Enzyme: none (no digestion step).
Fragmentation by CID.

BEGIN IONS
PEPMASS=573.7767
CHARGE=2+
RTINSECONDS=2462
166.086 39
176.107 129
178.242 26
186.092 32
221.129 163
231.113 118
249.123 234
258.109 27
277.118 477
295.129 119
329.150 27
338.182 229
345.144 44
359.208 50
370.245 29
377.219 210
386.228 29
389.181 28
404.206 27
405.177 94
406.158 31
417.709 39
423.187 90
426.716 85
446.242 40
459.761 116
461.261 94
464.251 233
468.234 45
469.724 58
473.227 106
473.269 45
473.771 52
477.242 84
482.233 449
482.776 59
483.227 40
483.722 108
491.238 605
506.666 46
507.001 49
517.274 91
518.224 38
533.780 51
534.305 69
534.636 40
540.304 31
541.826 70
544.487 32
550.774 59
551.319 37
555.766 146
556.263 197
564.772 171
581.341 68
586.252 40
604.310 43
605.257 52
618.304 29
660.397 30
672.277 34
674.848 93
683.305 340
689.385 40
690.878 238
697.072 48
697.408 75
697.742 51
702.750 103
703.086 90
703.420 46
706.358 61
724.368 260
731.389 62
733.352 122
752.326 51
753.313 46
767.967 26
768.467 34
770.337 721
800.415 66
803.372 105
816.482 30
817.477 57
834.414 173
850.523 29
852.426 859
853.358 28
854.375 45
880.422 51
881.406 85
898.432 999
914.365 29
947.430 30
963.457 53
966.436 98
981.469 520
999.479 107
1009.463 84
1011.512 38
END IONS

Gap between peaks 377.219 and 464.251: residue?
With a residue mass of 87.032, serine (S) matches the gap of 87.032.

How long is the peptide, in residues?
Residue count: 9.

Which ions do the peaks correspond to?
898.432	y7
852.426	b7
770.337	y6
491.238	b8++
981.469	b8
277.118	y2-H2O
482.233	b8-H2O++
683.305	y5
724.368	b6
249.123	b2
464.251	b4
377.219	b3
834.414	b7-H2O
564.772	p-H2O++
221.129	a2
295.129	y2
231.113	b2-H2O
999.479	y8
405.177	y3-H2O
423.187	y3
881.406	y7-NH3
426.716	b7++
706.358	b6-H2O
963.457	b8-H2O
752.326	y6-H2O
880.422	y7-H2O
359.208	b3-H2O
753.313	y6-NH3
446.242	b4-H2O
586.252	y4
166.086	y1
417.709	b7-H2O++
518.224	int. PYQE
406.158	y3-NH3
389.181	int. PYQ
258.109	int. QE

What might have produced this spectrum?
FTKSPYQEF (very strong)